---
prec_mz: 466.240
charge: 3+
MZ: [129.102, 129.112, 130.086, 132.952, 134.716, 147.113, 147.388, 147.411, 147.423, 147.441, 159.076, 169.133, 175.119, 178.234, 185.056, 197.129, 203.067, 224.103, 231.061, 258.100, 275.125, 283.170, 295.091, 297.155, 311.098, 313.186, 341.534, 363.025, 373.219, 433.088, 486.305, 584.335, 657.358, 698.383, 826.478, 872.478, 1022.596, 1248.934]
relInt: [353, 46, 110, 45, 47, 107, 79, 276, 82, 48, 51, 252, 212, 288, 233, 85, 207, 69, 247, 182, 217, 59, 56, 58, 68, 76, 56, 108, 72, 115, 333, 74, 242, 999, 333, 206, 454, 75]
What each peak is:
* 175.119 = y1 +R
* 373.219 = y3 +PT
* 486.305 = y4 +L
* 698.383 = y6 +PD
* 826.478 = y7 +K
* 1022.596 = y9 +PV
* 231.061 = b2 +DD
* 203.067 = a2
* 169.133 = int PV-CO
* 197.129 = int PV
Candidate: DDGSPVKPDLPTR, probability 0.99
Modified residues: none
Theoretical neutral mass: 1395.6994 Da
Explained intensity: 48%
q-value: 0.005
Protein's organism: Trichoplusia ni
Specificity: one end was not made by the enzyme
Residues the ladder does not order: G3-S4, P5-V6, P8-D9, P11-T12

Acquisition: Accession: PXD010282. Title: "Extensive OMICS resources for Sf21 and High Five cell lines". Organisms in this study: Spodoptera frugiperda and Trichoplusia ni. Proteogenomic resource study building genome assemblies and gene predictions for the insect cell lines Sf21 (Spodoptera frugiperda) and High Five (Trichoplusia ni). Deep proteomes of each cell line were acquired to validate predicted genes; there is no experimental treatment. Experimental condition: strain: High Five; material: cells; extract: tryptic peptides, high pH reversed-phase prefractionated; method: MaxQuant Andromeda peak list, HCD FTMS. Peptides were produced with trypsin as the protease. Note that fragments of known charge are reported as if singly charged.